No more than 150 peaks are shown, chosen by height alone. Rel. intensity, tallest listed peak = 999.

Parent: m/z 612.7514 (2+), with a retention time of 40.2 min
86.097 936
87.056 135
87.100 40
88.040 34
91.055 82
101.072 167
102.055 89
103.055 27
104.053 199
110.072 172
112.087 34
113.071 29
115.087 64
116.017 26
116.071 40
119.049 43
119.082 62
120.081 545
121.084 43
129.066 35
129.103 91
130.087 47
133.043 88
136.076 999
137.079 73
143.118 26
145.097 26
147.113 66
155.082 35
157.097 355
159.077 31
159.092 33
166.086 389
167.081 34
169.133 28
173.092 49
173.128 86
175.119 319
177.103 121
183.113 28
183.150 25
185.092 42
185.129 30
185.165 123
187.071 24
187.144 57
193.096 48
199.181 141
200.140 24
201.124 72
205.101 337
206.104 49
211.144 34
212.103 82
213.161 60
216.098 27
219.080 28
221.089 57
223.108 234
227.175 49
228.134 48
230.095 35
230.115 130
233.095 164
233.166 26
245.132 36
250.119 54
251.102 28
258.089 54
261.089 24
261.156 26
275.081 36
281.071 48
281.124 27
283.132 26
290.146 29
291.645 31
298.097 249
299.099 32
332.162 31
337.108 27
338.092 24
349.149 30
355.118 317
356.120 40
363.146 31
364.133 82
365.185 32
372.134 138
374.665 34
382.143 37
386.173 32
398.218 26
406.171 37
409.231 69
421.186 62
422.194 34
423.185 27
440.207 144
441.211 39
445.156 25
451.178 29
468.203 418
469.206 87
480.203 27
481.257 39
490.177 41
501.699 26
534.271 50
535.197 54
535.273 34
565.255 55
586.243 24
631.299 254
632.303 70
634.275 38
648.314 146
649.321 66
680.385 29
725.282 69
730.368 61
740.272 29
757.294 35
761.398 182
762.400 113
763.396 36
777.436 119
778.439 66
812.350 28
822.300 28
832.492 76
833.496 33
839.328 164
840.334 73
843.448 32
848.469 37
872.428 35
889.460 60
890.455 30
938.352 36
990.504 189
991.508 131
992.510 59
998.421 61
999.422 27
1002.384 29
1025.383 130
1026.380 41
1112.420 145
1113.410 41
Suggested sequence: C[+57.0215]HGLPC[+57.0215]NYGF [near certain]
Molecular formula: C53H73N15O15S2
Theoretical neutral mass: 1223.4852 Da
Error: +2.5 ppm
Intensity explained: 45%
Bonds covered: 8 of 9
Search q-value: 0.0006
Precursor neutral mass: 1223.488 Da
Peak assignments:
86.10 → imm L/I
87.06 → imm N
87.10 → imm L/I 13C
110.07 → imm H
120.08 → imm F
121.08 → imm F 13C
133.04 → a1
136.08 → imm Y
137.08 → imm Y 13C
166.09 → y1
183.15 → LP-CO internal
211.14 → LP internal
223.11 → y2
230.10 → PC[+57.0215]-CO internal
258.09 → PC[+57.0215] internal
275.08 → C[+57.0215]N internal
283.13 → b5²⁺
298.10 → b2
299.10 → b2 13C
337.11 → b3-H2O
355.12 → b3
356.12 → b3 13C
363.15 → b6²⁺
372.13 → PC[+57.0215]N internal
386.17 → y3
440.21 → a4
441.21 → a4 13C
468.20 → b4
469.21 → b4 13C
501.70 → b8²⁺
535.20 → PC[+57.0215]NY internal
565.26 → b5
725.28 → b6
740.27 → y6-NH3
757.29 → y6
822.30 → b7-NH3
839.33 → b7
840.33 → b7 13C
1002.38 → b8

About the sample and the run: Digested with trypsin. Tandem mass spectra were obtained by HCD.